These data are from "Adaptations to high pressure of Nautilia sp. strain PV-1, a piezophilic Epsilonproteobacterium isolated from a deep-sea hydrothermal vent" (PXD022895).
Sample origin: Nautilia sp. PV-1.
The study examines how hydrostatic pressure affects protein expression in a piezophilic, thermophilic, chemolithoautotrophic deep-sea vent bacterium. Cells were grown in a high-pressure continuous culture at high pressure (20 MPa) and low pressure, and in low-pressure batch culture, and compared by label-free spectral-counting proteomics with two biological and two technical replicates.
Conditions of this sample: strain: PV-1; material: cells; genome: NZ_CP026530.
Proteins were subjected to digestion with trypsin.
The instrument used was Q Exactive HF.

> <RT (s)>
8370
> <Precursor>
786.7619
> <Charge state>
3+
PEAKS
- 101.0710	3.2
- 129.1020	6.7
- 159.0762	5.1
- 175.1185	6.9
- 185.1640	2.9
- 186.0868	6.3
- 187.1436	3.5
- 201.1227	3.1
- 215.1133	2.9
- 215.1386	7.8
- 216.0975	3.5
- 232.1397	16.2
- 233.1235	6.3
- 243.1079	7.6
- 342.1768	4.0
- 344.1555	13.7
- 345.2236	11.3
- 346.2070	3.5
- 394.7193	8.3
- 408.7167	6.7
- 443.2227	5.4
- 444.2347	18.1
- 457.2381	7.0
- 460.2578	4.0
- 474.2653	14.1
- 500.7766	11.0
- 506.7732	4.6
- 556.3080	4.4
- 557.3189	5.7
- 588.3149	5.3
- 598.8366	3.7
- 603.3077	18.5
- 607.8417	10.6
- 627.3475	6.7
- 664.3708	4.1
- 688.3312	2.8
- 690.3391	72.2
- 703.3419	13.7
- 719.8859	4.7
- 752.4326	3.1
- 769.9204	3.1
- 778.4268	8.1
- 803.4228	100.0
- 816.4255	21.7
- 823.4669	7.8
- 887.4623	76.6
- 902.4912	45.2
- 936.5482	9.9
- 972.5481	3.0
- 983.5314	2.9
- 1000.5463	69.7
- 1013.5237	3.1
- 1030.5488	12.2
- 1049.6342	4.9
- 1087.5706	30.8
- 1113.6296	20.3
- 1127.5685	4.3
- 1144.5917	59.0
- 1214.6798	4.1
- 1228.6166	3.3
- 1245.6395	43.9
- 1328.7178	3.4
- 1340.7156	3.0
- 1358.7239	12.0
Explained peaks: y1+ +R at 175.1185, y2+ +G at 232.1397, y3+ +L at 345.2236, y4+ +E at 474.2653, y5+ +E at 603.3077, y6+ +S at 690.3391, y7+ +I at 803.4228, y8+ +V at 902.4912, y9+ +Q at 1030.5488, y10+ +G at 1087.5706, y11+ +G at 1144.5917, y12+ +T at 1245.6395, y13+ +L at 1358.7239, b4+ at 460.2578, b5+ +Q at 588.3149, b6+ +D at 703.3419, b7+ +I at 816.4255, b7++ at 408.7167, b8+ +A at 887.4623, b8++ at 444.2347, b9+ +I at 1000.5463, b9++ at 500.7766, b10+ +L at 1113.6296, b10++ at 557.3189, b11+ +T at 1214.6798, b11++ at 607.8417, b13+ +GG at 1328.7178, b15++ +QV at 778.4268, y2-NH3+ at 215.1133, y4-NH3+ at 457.2381, y9-NH3+ at 1013.5237, y9-H2O++ at 506.7732, y11-NH3+ at 1127.5685, y12-NH3+ at 1228.6166, y13-H2O+ at 1340.7156, b7-CH4SO+ at 752.4326, b8-CH4SO+ at 823.4669, b9-CH4SO+ at 936.5482, b10-CH4SO+ at 1049.6342, b11-H2O++ at 598.8366, b12-H2O++ at 627.3475, b14-H2O++ at 719.8859, b15-NH3++ at 769.9204, a9+ at 972.5481, internal-TG at 159.0762, internal-GQ at 186.0868, internal-LT-CO at 187.1436, internal-IS at 201.1227, internal-LT at 215.1386, internal-TGG at 216.0975, internal-GGQ at 243.1079, internal-GGQV at 342.1768, internal-TGGQ at 344.1555, imm Q at 101.0710
Proposed peptide: KAM(+15.99)LQDIAILTGGQVISEELGR
Probability: 99%
Other candidates: -
Mods: oxidation on M3 | Mass error: +0.6 ppm | Share of listed intensity explained: 95% | Backbone bonds with an ion: 18 of 21 | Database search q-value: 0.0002 | Measured neutral mass: 2357.264 Da | Order not shown by the fragments: K1-L4